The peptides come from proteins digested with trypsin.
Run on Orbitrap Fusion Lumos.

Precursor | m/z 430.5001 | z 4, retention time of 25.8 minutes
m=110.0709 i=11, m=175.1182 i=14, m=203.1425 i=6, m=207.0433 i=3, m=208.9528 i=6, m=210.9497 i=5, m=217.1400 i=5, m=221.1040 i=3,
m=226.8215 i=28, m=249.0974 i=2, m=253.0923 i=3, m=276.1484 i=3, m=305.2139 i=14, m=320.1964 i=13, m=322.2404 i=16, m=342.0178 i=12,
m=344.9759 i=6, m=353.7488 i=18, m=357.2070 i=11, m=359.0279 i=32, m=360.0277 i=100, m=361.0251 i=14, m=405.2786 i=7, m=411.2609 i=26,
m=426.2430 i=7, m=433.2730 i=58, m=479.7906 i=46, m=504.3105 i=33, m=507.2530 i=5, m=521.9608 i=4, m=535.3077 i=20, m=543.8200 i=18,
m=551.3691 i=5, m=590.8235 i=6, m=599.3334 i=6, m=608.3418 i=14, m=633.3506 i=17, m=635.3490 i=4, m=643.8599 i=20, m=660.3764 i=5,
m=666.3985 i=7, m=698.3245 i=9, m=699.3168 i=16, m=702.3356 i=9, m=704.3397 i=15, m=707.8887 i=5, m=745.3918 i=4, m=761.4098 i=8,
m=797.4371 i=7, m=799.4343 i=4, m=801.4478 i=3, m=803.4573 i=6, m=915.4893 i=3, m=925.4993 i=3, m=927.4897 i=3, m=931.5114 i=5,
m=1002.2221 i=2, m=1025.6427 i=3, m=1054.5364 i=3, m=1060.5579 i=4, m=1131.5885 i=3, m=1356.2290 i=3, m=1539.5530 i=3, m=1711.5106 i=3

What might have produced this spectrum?
[TMTpro]-QAEQHDVK[TMTpro]R (99%)

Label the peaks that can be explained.
imm. H 110.0709; y1 175.1182; y2+++ 203.1425; internal HD 253.0923; tag ion 305.2139; y5+++ 320.1964; y3++ 353.7488; a1 405.2786; y4++ 411.2609; prec-NH3++++ 426.2430; b1 433.2730; y5++ 479.7906; b2 504.3105; b6++ 507.2530; y6-NH3++ 535.3077; y6++ 543.8200; y7-H2O++ 599.3334; y7++ 608.3418; b3 633.3506; y8-NH3++ 635.3490; y8++ 643.8599; b4 761.4098